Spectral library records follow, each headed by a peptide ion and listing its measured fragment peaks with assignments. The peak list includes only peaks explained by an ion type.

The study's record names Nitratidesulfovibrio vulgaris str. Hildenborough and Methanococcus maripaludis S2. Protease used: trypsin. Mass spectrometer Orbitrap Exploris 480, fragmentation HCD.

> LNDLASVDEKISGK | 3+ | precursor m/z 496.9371
mz:102.06; int:0.12; label:immonium E / mz:129.10; int:1.00; label:y1-H2O / mz:147.11; int:0.19; label:y1 / mz:186.12; int:0.11; label:y2-H2O / mz:200.14; int:0.10; label:a2 / mz:211.11; int:0.15; label:b2-NH3 / mz:228.13; int:0.18; label:b2 / mz:291.17; int:0.19; label:y3
mz:326.13; int:0.17; label:b3-NH3 / mz:343.16; int:0.43; label:b3 / mz:404.25; int:0.12; label:y4 / mz:438.25; int:0.16; label:y8²⁺ / mz:481.76; int:0.33; label:y9²⁺ / mz:517.28; int:0.58; label:y10²⁺ / mz:532.35; int:0.14; label:y5 / mz:573.82; int:0.17; label:y11²⁺
mz:631.33; int:0.22; label:y12²⁺ / mz:661.39; int:0.18; label:y6 / mz:679.85; int:0.11; label:y13-NH3²⁺ / mz:688.36; int:0.20; label:y13²⁺ / mz:776.42; int:0.62; label:y7 / mz:875.49; int:0.27; label:y8 / mz:962.52; int:0.60; label:y9 / mz:1033.56; int:0.44; label:y10
Match probability: 0.99

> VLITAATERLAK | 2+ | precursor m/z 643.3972
mz:102.06; int:0.03; label:immonium E / mz:129.10; int:0.23; label:y1-H2O / mz:130.09; int:0.06; label:y1-NH3 / mz:147.11; int:0.14; label:y1 / mz:185.17; int:0.41; label:a2 / mz:187.14; int:0.05; label:int IT-CO / mz:199.18; int:0.04; label:int LI-CO / mz:213.16; int:0.66; label:b2
mz:215.14; int:0.08; label:int IT / mz:218.15; int:0.04; label:y2 / mz:227.18; int:0.04; label:int LI / mz:326.24; int:0.10; label:b3 / mz:328.22; int:0.03; label:int LIT / mz:409.28; int:0.04; label:b4-H2O / mz:427.29; int:0.07; label:b4 / mz:430.25; int:0.05; label:y8²⁺
mz:478.28; int:0.02; label:b9²⁺ / mz:480.78; int:0.20; label:y9²⁺ / mz:487.33; int:0.05; label:y4 / mz:528.32; int:0.04; label:y10-H2O²⁺ / mz:537.32; int:0.42; label:y10²⁺ / mz:584.86; int:0.03; label:y11-H2O²⁺ / mz:593.86; int:0.14; label:y11²⁺ / mz:616.38; int:0.06; label:y5
mz:634.39; int:0.07; label:precursor-H2O²⁺ / mz:717.43; int:0.22; label:y6 / mz:788.46; int:0.44; label:y7 / mz:859.50; int:0.51; label:y8 / mz:942.53; int:0.06; label:y9-H2O / mz:955.56; int:0.03; label:b9 / mz:960.55; int:1.00; label:y9 / mz:1055.63; int:0.03; label:y10-H2O
mz:1073.63; int:0.51; label:y10 / mz:1139.68; int:0.07; label:b11 / mz:1186.72; int:0.04; label:y11
Match probability: 0.99

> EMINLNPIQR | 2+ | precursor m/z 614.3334
mz:102.06; int:0.06; label:a1 / mz:104.05; int:0.05; label:immonium M / mz:175.12; int:0.15; label:y1 / mz:183.15; int:0.04; label:int PI-CO / mz:200.14; int:0.06; label:int IN-CO / mz:211.15; int:0.03; label:int PI / mz:228.14; int:0.27; label:int IN / mz:233.10; int:0.44; label:a2
mz:243.08; int:0.07; label:b2-H2O / mz:261.09; int:0.42; label:b2 / mz:286.15; int:0.03; label:y2-NH3 / mz:303.18; int:0.09; label:y2 / mz:341.22; int:0.04; label:int INL / mz:342.18; int:0.03; label:int NLN / mz:356.17; int:0.10; label:b3-H2O / mz:359.18; int:0.03; label:int MIN
mz:374.18; int:0.05; label:b3 / mz:416.27; int:0.03; label:y3 / mz:470.21; int:0.08; label:b4-H2O / mz:471.19; int:0.05; label:b4-NH3 / mz:488.22; int:0.07; label:b4 / mz:496.29; int:0.06; label:y4-NH3 / mz:513.32; int:0.95; label:y4 / mz:583.29; int:0.10; label:b5-H2O
mz:601.30; int:0.03; label:b5 / mz:610.33; int:0.09; label:y5-NH3 / mz:627.36; int:0.81; label:y5 / mz:740.45; int:0.43; label:y6 / mz:854.49; int:1.00; label:y7 / mz:950.55; int:0.06; label:y8-NH3 / mz:967.57; int:0.42; label:y8
Match probability: 0.99

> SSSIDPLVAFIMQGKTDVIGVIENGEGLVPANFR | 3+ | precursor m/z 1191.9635
mz:175.12; int:0.04; label:y1 / mz:211.14; int:0.04; label:int PL / mz:244.09; int:0.12; label:b3-H2O / mz:262.10; int:0.04; label:b3 / mz:310.21; int:0.05; label:int PLV / mz:316.15; int:0.08; label:int SID / mz:322.19; int:0.03; label:y2 / mz:326.17; int:0.04; label:int IDP
mz:347.19; int:0.03; label:a4 / mz:357.18; int:0.07; label:b4-H2O / mz:375.19; int:0.02; label:b4 / mz:381.25; int:0.03; label:int PLVA / mz:425.24; int:0.04; label:int DPLV / mz:436.24; int:0.03; label:y3 / mz:472.20; int:0.04; label:b5-H2O / mz:490.22; int:0.11; label:b5
mz:528.32; int:0.03; label:int PLVAF / mz:587.29; int:0.04; label:y5-NH3 / mz:604.32; int:1.00; label:y5 / mz:641.40; int:0.03; label:int PLVAFI / mz:700.35; int:0.09; label:b7 / mz:703.39; int:0.20; label:y6 / mz:771.43; int:0.03; label:a8 / mz:781.41; int:0.04; label:b8-H2O
mz:799.42; int:0.14; label:b8 / mz:816.47; int:0.05; label:y7 / mz:852.44; int:0.03; label:b9-H2O / mz:870.46; int:0.07; label:b9 / mz:873.49; int:0.21; label:y8 / mz:1002.54; int:0.07; label:y9 / mz:1017.53; int:0.04; label:b10 / mz:1030.54; int:0.03; label:b20²⁺
mz:1059.56; int:0.13; label:y10 / mz:1130.61; int:0.03; label:b11 / mz:1173.61; int:0.14; label:y11 / mz:1285.62; int:0.03; label:y12-NH3 / mz:1302.65; int:0.17; label:y12 / mz:1388.24; int:0.04; label:y26²⁺ / mz:1415.73; int:0.12; label:y13 / mz:1542.83; int:0.03; label:y29²⁺
mz:1571.82; int:0.08; label:y15
Match probability: 0.99

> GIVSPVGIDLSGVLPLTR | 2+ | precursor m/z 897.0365
mz:143.12; int:0.27; label:a2 / mz:169.13; int:0.17; label:int PV-CO / mz:171.11; int:0.37; label:b2 / mz:175.12; int:0.16; label:y1 / mz:187.11; int:0.23; label:int VS / mz:197.13; int:0.12; label:int PV / mz:254.15; int:0.14; label:int PVG / mz:270.18; int:0.35; label:b3
mz:284.16; int:0.08; label:int VSP / mz:341.18; int:0.10; label:int SPVG / mz:357.22; int:0.26; label:b4 / mz:367.24; int:0.16; label:int PVGI / mz:454.27; int:0.19; label:b5 / mz:482.26; int:0.19; label:int PVGID / mz:486.31; int:0.60; label:y4 / mz:553.34; int:0.11; label:b6
mz:599.39; int:0.29; label:y5 / mz:610.36; int:0.12; label:b7 / mz:718.93; int:0.79; label:y14²⁺ / mz:723.45; int:0.08; label:b8 / mz:755.48; int:0.36; label:y7 / mz:762.45; int:0.30; label:y15²⁺ / mz:838.47; int:0.07; label:b9 / mz:842.52; int:0.57; label:y8
mz:955.60; int:0.38; label:y9 / mz:1070.63; int:1.00; label:y10 / mz:1183.71; int:0.27; label:y11 / mz:1240.73; int:0.99; label:y12 / mz:1339.80; int:0.22; label:y13 / mz:1436.86; int:0.98; label:y14 / mz:1523.89; int:0.25; label:y15
Match probability: 0.99

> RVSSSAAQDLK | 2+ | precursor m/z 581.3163
mz:101.07; int:0.03; label:immonium Q / mz:129.10; int:0.17; label:y1-H2O / mz:130.09; int:0.11; label:y1-NH3 / mz:147.11; int:0.26; label:y1 / mz:242.19; int:0.03; label:y2-H2O / mz:244.09; int:0.05; label:int QD / mz:260.20; int:0.40; label:y2 / mz:315.13; int:0.03; label:int AQD
mz:330.18; int:0.06; label:b7²⁺ / mz:375.22; int:0.08; label:y3 / mz:394.21; int:0.02; label:b8²⁺ / mz:442.71; int:0.02; label:b9-H2O²⁺ / mz:451.72; int:0.05; label:b9²⁺ / mz:503.28; int:0.03; label:y4 / mz:517.27; int:0.04; label:b5 / mz:572.31; int:0.08; label:precursor-H2O²⁺
mz:572.80; int:0.20; label:precursor-NH3²⁺ / mz:574.32; int:0.02; label:y5 / mz:588.31; int:0.18; label:b6 / mz:631.36; int:0.03; label:a7 / mz:659.35; int:0.19; label:b7 / mz:759.42; int:0.04; label:a8 / mz:787.41; int:0.14; label:b8 / mz:885.41; int:0.07; label:b9-NH3
mz:902.43; int:1.00; label:b9 / mz:906.45; int:0.02; label:y9 / mz:1015.52; int:0.21; label:b10
Match probability: 0.99